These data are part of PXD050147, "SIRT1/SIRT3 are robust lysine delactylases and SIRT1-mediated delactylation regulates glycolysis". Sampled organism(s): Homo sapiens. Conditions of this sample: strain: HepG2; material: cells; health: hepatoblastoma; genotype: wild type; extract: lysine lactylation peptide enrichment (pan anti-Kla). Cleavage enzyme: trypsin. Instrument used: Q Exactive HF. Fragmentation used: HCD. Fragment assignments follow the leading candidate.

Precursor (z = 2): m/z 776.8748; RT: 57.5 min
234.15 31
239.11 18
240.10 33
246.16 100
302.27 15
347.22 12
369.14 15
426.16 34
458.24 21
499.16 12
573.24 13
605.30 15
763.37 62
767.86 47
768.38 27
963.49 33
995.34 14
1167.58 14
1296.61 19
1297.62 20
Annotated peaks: y2 at 246.16, y4 at 458.24, y5 at 605.30, y7 at 763.37, y8 at 963.49, y10 at 1167.58, b2-H2O at 239.11, b2-NH3 at 240.10, b3-NH3 at 369.14, b4-NH3 at 426.16, parent-H2O(2+) at 767.86
Interpretation: QQEGFK[Lactyl]GTFPDAR [90%]
Mods: lactylation on K6 | Theoretical neutral mass: 1551.7318 Da | Precursor mass error: +2.1 ppm | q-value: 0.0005 | From protein: Non-POU domain-containing octamer-binding protein (NONO, Q15233) | Residues: 366-378 | Organism: Homo sapiens | Order not shown by the fragments: Q1-E3, G4-F5, G7-T8, P10-D11, A12-R13